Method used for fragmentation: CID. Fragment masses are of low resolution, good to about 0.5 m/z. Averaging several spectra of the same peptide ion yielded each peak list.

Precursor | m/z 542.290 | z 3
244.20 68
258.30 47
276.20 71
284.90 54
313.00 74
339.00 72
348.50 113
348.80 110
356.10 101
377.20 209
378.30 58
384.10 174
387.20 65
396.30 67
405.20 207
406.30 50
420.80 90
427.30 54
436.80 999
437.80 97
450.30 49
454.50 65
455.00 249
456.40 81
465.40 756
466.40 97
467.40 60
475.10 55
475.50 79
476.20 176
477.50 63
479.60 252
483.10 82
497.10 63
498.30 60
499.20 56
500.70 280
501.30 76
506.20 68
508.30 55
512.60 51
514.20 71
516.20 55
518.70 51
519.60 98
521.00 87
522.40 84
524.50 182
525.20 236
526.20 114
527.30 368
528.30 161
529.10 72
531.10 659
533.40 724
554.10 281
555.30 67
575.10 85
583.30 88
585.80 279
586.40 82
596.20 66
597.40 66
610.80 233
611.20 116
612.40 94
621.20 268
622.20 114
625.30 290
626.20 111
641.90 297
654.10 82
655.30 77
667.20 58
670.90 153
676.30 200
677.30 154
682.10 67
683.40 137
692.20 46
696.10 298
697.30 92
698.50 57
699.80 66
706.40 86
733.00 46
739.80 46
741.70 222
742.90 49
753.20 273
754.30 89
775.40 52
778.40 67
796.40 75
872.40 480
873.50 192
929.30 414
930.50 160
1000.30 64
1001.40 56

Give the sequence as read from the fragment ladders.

Precursor record: m/z 542.290 | charge 3+ | neutral mass 1623.848 Da.

y series, reading in from the C-terminus, initial value water plus a proton (19.018):
y 405.20: +386.18 = a gap that this step does not resolve
y 476.20: +71.00 = A
y 676.30: +200.10 = a gap that fits A + E, or C + P, or L/I + S, or T + V (order open)
y 872.40: +196.10 = a gap that fits P + V (order open)
y 929.30: +56.90 = G
y 1000.30: +71.00 = A
Remainder from the last y ion to MH+: 624.56 = a gap that this step does not resolve

b ions read from the N-terminal end; the starting point is a proton (1.007):
b 284.90: +283.89 = a gap that fits F + H, or H + M(+15.99), or K/Q + R (order open)
b 384.10: +99.20 = V
b 455.00: +70.90 = A
b 554.10: +99.10 = V
b 625.30: +71.20 = A
b 696.10: +70.80 = A
b 753.20: +57.10 = G

So far the sequence reads (283.89 Da)VAVAAG(196.10 Da)(200.10 Da)A(386.18 Da), with masses in place of the unread parts.

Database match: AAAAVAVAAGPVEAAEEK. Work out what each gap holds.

Gap 283.89 -> AAAA (284.148)
Gap 196.10 -> PV (196.121)
Gap 200.10 -> EA (200.080)
Gap 386.18 -> EEK (386.180)
Calculated mass 1623.847 Da; observed 1623.848 Da.

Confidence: almost certain, 99%
Marked peaks:
* 284.90 = b_4+
* 348.50 = b_9++
* 377.20 = b_10++
* 384.10 = b_5+
* 405.20 = y_3+
* 406.30 = y_3+ isotope
* 436.80 = y_8++
* 455.00 = b_6+
* 465.40 = y_9++
* 476.20 = y_4+
* 500.70 = y_10++
* 527.30 = y_11-H2O++
* 554.10 = b_7+
* 575.10 = b_14++
* 585.80 = y_12++
* 610.80 = b_15++
* 621.20 = y_13++
* 625.30 = b_8+
* 626.20 = b_8+ isotope
* 670.90 = y_14++
* 676.30 = y_6+
* 696.10 = b_9+
* 706.40 = y_15++
* 741.70 = y_16++
* 753.20 = b_10+
* 754.30 = b_10+ isotope
* 872.40 = y_8+
* 873.50 = y_8+ isotope
* 929.30 = y_9+
* 1000.30 = y_10+